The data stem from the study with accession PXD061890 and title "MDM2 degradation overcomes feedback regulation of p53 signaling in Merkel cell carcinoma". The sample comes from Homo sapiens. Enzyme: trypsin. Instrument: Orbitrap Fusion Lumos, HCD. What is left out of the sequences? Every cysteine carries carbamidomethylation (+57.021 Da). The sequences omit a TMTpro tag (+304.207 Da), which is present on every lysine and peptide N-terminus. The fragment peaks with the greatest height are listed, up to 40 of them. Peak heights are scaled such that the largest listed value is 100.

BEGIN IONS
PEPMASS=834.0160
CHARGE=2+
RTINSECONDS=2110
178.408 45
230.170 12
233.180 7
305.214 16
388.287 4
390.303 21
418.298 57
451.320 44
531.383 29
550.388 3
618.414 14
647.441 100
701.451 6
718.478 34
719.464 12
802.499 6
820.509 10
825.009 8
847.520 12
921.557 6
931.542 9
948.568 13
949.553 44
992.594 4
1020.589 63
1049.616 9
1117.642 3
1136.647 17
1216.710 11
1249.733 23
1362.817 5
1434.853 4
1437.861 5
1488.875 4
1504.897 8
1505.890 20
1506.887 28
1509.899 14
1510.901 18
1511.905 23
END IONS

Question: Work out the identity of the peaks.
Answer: 305.214 (intact tag), 390.303 (a1), 418.298 (b1), 451.320 (y1), 531.383 (b2), 550.388 (y2), 618.414 (b3), 647.441 (y3), 701.451 (b4-18), 718.478 (y4), 719.464 (b4), 802.499 (b5-18), 820.509 (b5), 825.009 (p-18^2), 847.520 (y5), 921.557 (a6), 931.542 (b6-18), 948.568 (y6), 949.553 (b6), 992.594 (a7), 1020.589 (b7), 1049.616 (y7), 1117.642 (b8), 1136.647 (y8), 1216.710 (b9), 1249.733 (y9)

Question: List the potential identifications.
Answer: ILSTTEAPVK (confidence 0.99)

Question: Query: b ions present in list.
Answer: b1, b2, b3, b4, b5, b6, b7, b8 and b9.

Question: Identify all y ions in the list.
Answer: y1, y2, y3, y4, y5, y6, y7, y8 and y9.

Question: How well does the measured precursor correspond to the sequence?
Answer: The theoretical value, m/z 834.0154, yields a relative error of +0.7 ppm.

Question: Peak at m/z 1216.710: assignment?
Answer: At m/z 1216.710 the ion is b9, which denotes the first 9 residues (ILSTTEAPV), charge 1+.